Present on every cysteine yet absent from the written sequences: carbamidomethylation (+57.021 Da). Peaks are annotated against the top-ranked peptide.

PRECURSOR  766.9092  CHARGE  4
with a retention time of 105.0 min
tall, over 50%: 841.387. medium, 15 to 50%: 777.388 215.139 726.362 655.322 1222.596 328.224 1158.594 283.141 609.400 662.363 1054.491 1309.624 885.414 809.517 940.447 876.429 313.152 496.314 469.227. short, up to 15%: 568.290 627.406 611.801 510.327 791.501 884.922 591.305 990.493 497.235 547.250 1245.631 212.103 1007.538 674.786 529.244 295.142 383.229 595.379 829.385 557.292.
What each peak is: nothing assigned
Plausible peptides: unknown

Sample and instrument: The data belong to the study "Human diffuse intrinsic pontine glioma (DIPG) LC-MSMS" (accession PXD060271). Material from Homo sapiens was analysed. Proteolytic enzyme: trypsin. Instrument: Q Exactive HF; fragmentation: HCD.